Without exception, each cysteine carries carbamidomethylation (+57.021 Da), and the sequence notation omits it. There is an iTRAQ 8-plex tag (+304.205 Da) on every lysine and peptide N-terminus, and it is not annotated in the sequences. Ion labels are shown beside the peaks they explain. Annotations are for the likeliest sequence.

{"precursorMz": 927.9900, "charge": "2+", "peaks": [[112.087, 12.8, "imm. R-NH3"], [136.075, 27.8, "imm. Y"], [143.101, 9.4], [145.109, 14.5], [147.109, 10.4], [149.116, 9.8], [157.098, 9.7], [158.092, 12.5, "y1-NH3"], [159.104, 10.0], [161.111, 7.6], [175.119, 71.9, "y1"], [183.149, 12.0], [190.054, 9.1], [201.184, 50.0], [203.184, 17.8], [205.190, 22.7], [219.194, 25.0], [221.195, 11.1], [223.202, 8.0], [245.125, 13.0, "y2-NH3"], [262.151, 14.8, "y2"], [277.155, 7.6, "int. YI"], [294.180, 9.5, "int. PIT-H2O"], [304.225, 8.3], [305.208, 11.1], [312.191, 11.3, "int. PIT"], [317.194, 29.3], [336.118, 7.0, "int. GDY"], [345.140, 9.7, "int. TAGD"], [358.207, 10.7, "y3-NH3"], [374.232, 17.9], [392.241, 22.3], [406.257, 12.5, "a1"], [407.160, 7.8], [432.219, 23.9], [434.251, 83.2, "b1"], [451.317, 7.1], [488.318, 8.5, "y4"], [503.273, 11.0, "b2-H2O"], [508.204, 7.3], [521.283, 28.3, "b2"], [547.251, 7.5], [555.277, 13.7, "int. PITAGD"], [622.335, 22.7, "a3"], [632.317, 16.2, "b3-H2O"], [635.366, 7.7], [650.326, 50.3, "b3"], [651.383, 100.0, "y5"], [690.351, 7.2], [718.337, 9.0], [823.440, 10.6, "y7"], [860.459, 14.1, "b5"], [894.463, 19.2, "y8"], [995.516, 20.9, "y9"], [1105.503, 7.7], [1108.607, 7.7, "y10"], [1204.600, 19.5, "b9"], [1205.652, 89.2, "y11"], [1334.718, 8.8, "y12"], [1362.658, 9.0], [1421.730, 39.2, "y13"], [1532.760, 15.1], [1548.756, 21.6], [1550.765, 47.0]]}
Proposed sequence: ESEPITAGDYILSR (confidence 0.99)
PTMs: only the fixed ones; Elemental formula: C74[13C]7H131N20[15N]O28; Theoretical neutral mass: 1853.9678 Da; Bond coverage: 11 of 13; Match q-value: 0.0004; From protein: Uncharacterized protein (PHATRDRAFT_49924, B7GCB8); Position in protein: 491-504; Precursor neutral mass: 1853.965 Da; Residues whose order the peaks leave open: G8-D9

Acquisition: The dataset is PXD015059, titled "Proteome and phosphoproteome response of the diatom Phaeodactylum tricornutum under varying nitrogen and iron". Derived from Phaeodactylum tricornutum. Sample details: material: cells. Enzymatic digestion was performed using trypsin. Recorded on LTQ Orbitrap Velos.